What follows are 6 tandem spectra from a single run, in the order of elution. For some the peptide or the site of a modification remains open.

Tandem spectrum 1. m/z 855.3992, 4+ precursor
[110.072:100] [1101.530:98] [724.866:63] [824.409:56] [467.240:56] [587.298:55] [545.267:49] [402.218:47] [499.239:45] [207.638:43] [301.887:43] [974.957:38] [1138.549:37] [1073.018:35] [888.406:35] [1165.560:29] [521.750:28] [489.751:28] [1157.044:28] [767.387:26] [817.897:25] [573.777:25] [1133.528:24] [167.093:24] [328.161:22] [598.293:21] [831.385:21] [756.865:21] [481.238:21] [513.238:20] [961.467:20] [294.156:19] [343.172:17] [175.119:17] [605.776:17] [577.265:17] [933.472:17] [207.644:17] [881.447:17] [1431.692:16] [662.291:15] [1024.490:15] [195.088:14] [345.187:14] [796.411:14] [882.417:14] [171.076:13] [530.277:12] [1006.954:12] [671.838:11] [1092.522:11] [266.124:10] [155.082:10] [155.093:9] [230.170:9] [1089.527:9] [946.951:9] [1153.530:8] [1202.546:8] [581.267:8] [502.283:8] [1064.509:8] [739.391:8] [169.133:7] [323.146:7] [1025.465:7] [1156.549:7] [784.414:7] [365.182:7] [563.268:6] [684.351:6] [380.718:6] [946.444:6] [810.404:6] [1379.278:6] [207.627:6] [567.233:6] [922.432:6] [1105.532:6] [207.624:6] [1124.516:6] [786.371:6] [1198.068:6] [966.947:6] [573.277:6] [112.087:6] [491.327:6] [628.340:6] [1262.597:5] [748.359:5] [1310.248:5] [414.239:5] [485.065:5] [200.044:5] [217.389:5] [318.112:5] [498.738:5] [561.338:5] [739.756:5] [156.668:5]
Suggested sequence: (+229.16)-GDQGP(+15.99)MGHQGPVGQEGEPGRP(+15.99)GSP(+15.99)GLP(+15.99)GM(+15.99)P(+15.99)GR [long shot, 20%]; alternatively (+229.16)-GDQGPM(+15.99)GHQGPVGQEGEP(+15.99)GRPGSP(+15.99)GLP(+15.99)GM(+15.99)P(+15.99)GR [long shot, 15%]; alternatively something unlisted [likely, 65%]
The fragments leave the site open.
Interpreted peaks for the leading candidate: 110.072 [H immonium], 112.087 [R-NH3 immonium], 175.119 [y1], 230.170 [whole tag], 318.112 [internal-P(+15.99)GM(+15.99)], 323.146 [internal-GHQ], 328.161 [y3-NH3], 345.187 [y3], 402.218 [b2], 502.283 [a3], 513.238 [b8^2+], 530.277 [b3], 567.233 [internal-P(+15.99)MGHQ], 577.265 [b9^2+], 587.298 [b4], 598.293 [y6-CH4SO], 605.776 [b10^2+], 662.291 [y6], 724.866 [y15-CH4SO^2+], 756.865 [y15^2+], 831.385 [b6], 881.447 [y9-CH4SO], 888.406 [b7], 974.957 [y20-CH4SO^2+], 1006.954 [y20^2+], 1025.465 [b8], 1101.530 [y23-CH4SO^2+], 1124.516 [y23-H2O^2+], 1133.528 [y23^2+], 1138.549 [y12-CH4SO], 1153.530 [b9], 1202.546 [y12]

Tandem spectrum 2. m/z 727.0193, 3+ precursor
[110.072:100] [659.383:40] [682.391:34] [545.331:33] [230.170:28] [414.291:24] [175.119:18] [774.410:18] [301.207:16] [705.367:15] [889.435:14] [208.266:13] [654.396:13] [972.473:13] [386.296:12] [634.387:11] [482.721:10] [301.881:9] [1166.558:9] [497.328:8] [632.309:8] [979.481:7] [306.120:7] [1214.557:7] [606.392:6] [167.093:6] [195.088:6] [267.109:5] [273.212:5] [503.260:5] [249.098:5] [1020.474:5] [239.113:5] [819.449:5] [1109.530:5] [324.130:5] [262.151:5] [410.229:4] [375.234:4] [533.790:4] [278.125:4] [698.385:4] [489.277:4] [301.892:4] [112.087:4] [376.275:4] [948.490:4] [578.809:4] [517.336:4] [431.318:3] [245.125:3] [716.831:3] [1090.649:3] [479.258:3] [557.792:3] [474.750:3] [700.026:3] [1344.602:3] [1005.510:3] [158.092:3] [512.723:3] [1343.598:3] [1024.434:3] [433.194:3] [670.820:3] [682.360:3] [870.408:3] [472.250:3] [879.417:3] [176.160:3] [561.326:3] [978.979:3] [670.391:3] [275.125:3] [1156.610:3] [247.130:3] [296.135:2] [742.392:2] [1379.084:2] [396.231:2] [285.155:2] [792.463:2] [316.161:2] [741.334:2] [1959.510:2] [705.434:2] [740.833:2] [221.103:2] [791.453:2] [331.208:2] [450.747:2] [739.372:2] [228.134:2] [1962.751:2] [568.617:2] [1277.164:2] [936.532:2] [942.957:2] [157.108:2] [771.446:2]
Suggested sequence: (+229.16)-AIMHHEGHM(+15.99)DDGLNLSR selected as M+1 [very likely, 85%]; alternatively (+229.16)-AIMHHEGH(+15.99)MDDGLNLSR selected as M+1 [long shot, 15%]
The fragments leave the site open.
PTMs: a TMT 6/10/11-plex tag on the N-terminus and oxidation on M9
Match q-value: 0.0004
Protein match: Ryanodine receptor 2 (Ryr2, E9Q401)
Order not shown by the fragments: H8-M9, G12-L13
Interpreted peaks for the leading candidate: 110.072 [H immonium], 112.087 [R-NH3 immonium], 157.108 [y1-H2O], 158.092 [y1-NH3], 167.093 [internal-GH-CO], 175.119 [y1], 195.088 [internal-GH], 228.134 [internal-LN], 230.170 [whole tag], 239.113 [internal-HE-CO], 245.125 [y2-NH3], 247.130 [internal-HH-CO], 249.098 [internal-HE-H2O], 262.151 [y2], 267.109 [internal-HE], 273.212 [a1], 275.125 [internal-HH], 285.155 [internal-GLN], 301.207 [b1], 306.120 [internal-HEG-H2O], 324.130 [internal-HEG], 375.234 [y3], 386.296 [a2], 410.229 [b5^2+], 414.291 [b2], 472.250 [y4-NH3], 474.750 [b6^2+], 489.277 [y4], 503.260 [b7^2+], 517.336 [a3], 545.331 [b3], 654.396 [a4], 659.383 [y6], 682.391 [b4], 774.410 [y7], 791.453 [a5], 792.463 [a5 13C], 819.449 [b5], 889.435 [y8], 948.490 [b6], 972.473 [y9-CH4SO], 1005.510 [b7], 1109.530 [y10-CH4SO], 1166.558 [y11-CH4SO]

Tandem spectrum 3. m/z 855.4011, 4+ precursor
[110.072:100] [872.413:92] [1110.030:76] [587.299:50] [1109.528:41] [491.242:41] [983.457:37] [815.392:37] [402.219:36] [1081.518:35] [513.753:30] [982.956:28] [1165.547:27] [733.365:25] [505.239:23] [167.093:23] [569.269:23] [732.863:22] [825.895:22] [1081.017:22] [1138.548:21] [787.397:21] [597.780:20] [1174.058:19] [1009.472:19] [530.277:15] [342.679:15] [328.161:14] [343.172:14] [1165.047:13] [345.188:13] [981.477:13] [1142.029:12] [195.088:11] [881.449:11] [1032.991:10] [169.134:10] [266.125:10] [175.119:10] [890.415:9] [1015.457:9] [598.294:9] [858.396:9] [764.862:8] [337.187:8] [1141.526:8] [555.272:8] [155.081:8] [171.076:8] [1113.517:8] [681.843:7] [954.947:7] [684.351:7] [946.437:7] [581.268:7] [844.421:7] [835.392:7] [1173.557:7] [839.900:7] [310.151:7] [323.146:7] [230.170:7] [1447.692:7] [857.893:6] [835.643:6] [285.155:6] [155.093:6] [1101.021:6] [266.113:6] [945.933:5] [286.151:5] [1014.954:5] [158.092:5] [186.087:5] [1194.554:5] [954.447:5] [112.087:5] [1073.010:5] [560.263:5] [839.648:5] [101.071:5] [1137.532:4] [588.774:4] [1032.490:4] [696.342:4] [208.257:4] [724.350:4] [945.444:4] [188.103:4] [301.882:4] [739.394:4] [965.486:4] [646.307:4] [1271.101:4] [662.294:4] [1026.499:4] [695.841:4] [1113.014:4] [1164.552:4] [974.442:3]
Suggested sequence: (+229.16)-GDQGPMGHQGPVGQEGEP(+15.99)GRP(+15.99)GSP(+15.99)GLP(+15.99)GM(+15.99)P(+15.99)GR [likely, 65%]; alternatively something unlisted [long shot, 35%]
Interpreted peaks: 101.071 [Q immonium], 110.072 [H immonium], 112.087 [R-NH3 immonium], 155.081 [internal-GP], 158.092 [y1-NH3], 167.093 [internal-GH-CO], 171.076 [internal-P(+15.99)G], 175.119 [y1], 186.087 [internal-QG], 195.088 [internal-GH], 230.170 [whole tag], 266.125 [internal-HQ], 285.155 [internal-VGQ], 323.146 [internal-GHQ], 328.161 [y3-NH3], 345.188 [y3], 402.219 [b2], 505.239 [b8^2+], 530.277 [b3], 560.263 [b9-H2O^2+], 569.269 [b9^2+], 587.299 [b4], 588.774 [b10-H2O^2+], 597.780 [b10^2+], 598.294 [y6-CH4SO], 646.307 [b11^2+], 662.294 [y6], 684.351 [b5], 695.841 [b12^2+], 696.342 [b12^2+ 13C], 724.350 [b13^2+], 732.863 [y15-CH4SO^2+], 733.365 [y15-CH4SO^2+ 13C], 764.862 [y15^2+], 787.397 [a6], 815.392 [b6], 825.895 [y17-CH4SO^2+], 844.421 [a7], 857.893 [y17^2+], 858.396 [y17^2+ 13C], 872.413 [b7], 881.449 [y9-CH4SO], 945.444 [y9], 945.933 [b17^2+], 946.437 [b17^2+ 13C], 981.477 [a8], 982.956 [y20-CH4SO^2+], 983.457 [y20-CH4SO^2+ 13C], 1009.472 [b8], 1014.954 [y20^2+], 1015.457 [y10-NH3], 1081.017 [y22-CH4SO^2+], 1081.518 [y22-CH4SO^2+ 13C], 1109.528 [a9], 1113.014 [y22^2+], 1113.517 [y22^2+ 13C], 1137.532 [b9], 1138.548 [y12-CH4SO], 1141.526 [y23^2+], 1142.029 [y23^2+ 13C], 1165.547 [b21^2+], 1194.554 [b10], 1447.692 [b13]

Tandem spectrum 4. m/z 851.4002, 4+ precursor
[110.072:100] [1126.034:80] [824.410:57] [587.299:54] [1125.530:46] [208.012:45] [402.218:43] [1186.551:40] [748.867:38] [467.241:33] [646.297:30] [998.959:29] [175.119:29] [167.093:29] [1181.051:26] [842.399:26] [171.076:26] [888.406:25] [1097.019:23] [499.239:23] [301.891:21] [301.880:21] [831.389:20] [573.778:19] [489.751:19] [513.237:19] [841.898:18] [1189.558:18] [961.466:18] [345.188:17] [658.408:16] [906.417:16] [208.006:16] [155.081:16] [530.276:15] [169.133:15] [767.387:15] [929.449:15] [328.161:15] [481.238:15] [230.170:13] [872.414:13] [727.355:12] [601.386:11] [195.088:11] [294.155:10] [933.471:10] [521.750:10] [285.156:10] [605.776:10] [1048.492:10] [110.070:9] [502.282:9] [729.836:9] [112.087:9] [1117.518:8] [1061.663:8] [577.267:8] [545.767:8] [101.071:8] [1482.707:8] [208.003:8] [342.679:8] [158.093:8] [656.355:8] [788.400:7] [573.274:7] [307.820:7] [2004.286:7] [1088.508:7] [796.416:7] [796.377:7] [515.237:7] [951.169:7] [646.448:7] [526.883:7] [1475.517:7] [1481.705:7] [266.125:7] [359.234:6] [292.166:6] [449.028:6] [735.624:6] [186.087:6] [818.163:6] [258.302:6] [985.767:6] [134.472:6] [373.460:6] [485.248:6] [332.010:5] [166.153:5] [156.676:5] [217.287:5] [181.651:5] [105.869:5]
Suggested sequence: (+229.16)-GDQGPM(+15.99)GHQGPVGQEGEPGRP(+15.99)GSP(+15.99)GLP(+15.99)GMP(+15.99)GR [toss-up, 60%]; alternatively (+229.16)-GDQGP(+15.99)MGHQGPVGQEGEPGRP(+15.99)GSP(+15.99)GLP(+15.99)GMP(+15.99)GR [long shot, 10%]; alternatively something unlisted [long shot, 30%]
The fragments leave the site open.
Interpreted peaks for the leading candidate: 101.071 [Q immonium], 110.072 [H immonium], 112.087 [R-NH3 immonium], 155.081 [internal-GP], 158.093 [y1-NH3], 167.093 [internal-GH-CO], 171.076 [internal-P(+15.99)G], 175.119 [y1], 186.087 [internal-QG], 195.088 [internal-GH], 230.170 [whole tag], 266.125 [internal-HQ], 285.156 [internal-VGQ], 328.161 [y3-NH3], 345.188 [y3], 402.218 [b2], 502.282 [a3], 513.237 [b8^2+], 530.276 [b3], 577.267 [b9^2+], 587.299 [b4], 605.776 [b10^2+], 646.297 [y6], 748.867 [y15^2+], 767.387 [b6-CH4SO], 796.377 [b14^2+], 824.410 [b7-CH4SO], 831.389 [b6], 841.898 [y17^2+], 842.399 [y17^2+ 13C], 888.406 [b7], 906.417 [y18^2+], 929.449 [y9], 961.466 [b8-CH4SO], 998.959 [y20^2+], 1048.492 [y21^2+], 1088.508 [y22-NH3^2+], 1097.019 [y22^2+], 1125.530 [y23^2+], 1126.034 [y23^2+ 13C], 1181.051 [y24-NH3^2+], 1186.551 [y12], 1189.558 [y24^2+]

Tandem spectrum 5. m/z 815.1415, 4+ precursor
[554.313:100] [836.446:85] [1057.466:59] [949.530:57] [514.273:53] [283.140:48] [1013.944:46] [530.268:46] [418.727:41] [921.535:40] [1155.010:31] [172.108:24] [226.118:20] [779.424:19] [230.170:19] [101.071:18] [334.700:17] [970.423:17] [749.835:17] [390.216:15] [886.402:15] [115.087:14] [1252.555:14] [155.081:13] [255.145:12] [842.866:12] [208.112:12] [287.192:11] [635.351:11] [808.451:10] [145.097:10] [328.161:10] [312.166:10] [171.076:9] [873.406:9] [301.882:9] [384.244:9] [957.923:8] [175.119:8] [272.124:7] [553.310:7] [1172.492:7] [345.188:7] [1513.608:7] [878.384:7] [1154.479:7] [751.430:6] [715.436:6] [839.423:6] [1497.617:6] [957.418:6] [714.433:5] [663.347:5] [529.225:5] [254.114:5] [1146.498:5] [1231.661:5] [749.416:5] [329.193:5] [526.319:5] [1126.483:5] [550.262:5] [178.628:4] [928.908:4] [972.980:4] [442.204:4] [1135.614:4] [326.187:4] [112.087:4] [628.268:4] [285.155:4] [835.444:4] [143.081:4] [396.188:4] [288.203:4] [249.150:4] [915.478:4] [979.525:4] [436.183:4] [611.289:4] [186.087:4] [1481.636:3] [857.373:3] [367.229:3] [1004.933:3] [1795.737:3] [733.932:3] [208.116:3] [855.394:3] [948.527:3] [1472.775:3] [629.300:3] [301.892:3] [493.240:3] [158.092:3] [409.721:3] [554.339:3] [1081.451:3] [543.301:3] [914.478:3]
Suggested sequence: (+229.16)-GPP(+15.99)GPQGLPGQP(+15.99)GTAGEP(+15.99)GRDGNP(+15.99)GSDGQPGR [likely, 65%]; alternatively (+229.16)-GPP(+15.99)GPQGLPGQP(+15.99)GTAGEP(+15.99)GRDGNPGSDGQP(+15.99)GR [long shot, 10%]; alternatively something unlisted [long shot, 25%]
The fragments leave the site open.
Interpreted peaks for the leading candidate: 101.071 [Q immonium], 112.087 [R-NH3 immonium], 143.081 [internal-P(+15.99)G-CO], 155.081 [internal-GP], 158.092 [y1-NH3], 171.076 [internal-P(+15.99)G], 175.119 [y1], 186.087 [internal-QG], 226.118 [internal-PQ], 230.170 [whole tag], 254.114 [internal-P(+15.99)GT-H2O], 272.124 [internal-P(+15.99)GT], 283.140 [internal-GPQ], 287.192 [b1], 312.166 [y3-NH3], 329.193 [y3], 384.244 [b2], 396.188 [internal-P(+15.99)GPQ], 442.204 [internal-P(+15.99)GRD], 493.240 [internal-PP(+15.99)GPQ], 514.273 [y5], 526.319 [a4], 529.225 [internal-P(+15.99)GTAGE], 550.262 [internal-PP(+15.99)GPQG], 554.313 [b4], 611.289 [y6-H2O], 629.300 [y6], 749.835 [y15^2+], 751.430 [a6], 779.424 [b6], 808.451 [a7], 836.446 [b7], 842.866 [y17^2+], 878.384 [y18^2+], 886.402 [y9], 921.535 [a8], 928.908 [y19^2+], 949.530 [b8], 957.418 [y20^2+], 957.923 [y20^2+ 13C], 1004.933 [y21-H2O^2+], 1013.944 [y21^2+], 1057.466 [y11], 1146.498 [y24-NH3^2+], 1154.479 [y12-H2O], 1155.010 [y24^2+], 1172.492 [y12], 1231.661 [b11], 1481.636 [y15-NH3]

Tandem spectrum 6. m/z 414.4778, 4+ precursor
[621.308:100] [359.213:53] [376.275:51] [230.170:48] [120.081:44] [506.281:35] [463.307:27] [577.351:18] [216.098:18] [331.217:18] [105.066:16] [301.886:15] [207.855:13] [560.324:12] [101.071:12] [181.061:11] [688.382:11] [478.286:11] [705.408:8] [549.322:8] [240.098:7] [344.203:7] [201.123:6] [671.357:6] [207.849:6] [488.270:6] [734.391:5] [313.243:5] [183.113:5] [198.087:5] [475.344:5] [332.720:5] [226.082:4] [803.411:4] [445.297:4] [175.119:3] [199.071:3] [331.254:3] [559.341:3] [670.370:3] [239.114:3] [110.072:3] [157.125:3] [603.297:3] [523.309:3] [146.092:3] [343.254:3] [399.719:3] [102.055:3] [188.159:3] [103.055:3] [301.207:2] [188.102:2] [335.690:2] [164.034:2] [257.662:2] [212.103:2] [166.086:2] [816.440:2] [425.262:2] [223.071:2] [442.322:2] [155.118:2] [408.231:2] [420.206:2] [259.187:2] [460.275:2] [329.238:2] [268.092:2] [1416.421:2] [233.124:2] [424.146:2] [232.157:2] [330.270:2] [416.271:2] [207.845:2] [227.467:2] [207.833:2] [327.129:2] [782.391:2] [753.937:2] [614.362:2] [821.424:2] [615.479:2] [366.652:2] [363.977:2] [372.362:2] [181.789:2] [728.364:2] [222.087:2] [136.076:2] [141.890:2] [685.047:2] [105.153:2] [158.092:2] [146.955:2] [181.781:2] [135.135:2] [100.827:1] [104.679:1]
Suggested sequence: (+229.16)-EFDISQQNSK(+229.16) selected as M+1 [near certain, 99%]
PTMs: a TMT 6/10/11-plex tag on the N-terminus and a TMT 6/10/11-plex tag on K10
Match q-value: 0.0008
Protein match: Myosin-6 (Myh6, Q02566)
Order not shown by the fragments: none
Interpreted peaks: 101.071 [Q immonium], 102.055 [E immonium], 120.081 [F immonium], 183.113 [internal-IS-H2O], 188.102 [internal-SQ-CO], 198.087 [internal-SQ-H2O], 201.123 [internal-IS], 216.098 [internal-SQ], 230.170 [whole tag], 232.157 [y2^2+], 331.217 [a1], 344.203 [y4-H2O^2+], 359.213 [b1], 376.275 [y1], 408.231 [y5-H2O^2+], 445.297 [y2-H2O], 463.307 [y2], 478.286 [a2], 488.270 [b2-H2O], 506.281 [b2], 559.341 [y3-H2O], 560.324 [y3-NH3], 577.351 [y3], 603.297 [b3-H2O], 621.308 [b3], 688.382 [y4-NH3], 705.408 [y4], 734.391 [b4], 803.411 [b5-H2O], 816.440 [y5-NH3], 821.424 [b5]

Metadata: Sample organism: Mus musculus. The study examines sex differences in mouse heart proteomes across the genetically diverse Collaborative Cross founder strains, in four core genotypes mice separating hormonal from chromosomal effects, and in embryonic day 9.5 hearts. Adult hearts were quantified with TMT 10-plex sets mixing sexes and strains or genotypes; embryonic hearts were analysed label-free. Hearts lysed with or without subcellular fractionation, reduced (TCEP), alkylated (CAM), methanol/chloroform precipitated, trypsin digested, TMT 10-plex labelled (adult) or label-free (e9.5), StageTip or high-pH reversed-phase fractionated into 10 fractions, LC-MS/MS on Q Exactive HF. Sample conditions: material: heart; mixed conditions: sexes and strains or genotypes in one TMT set; fraction: 3. The digest was prepared with trypsin. These are HCD spectra acquired on Q Exactive HF.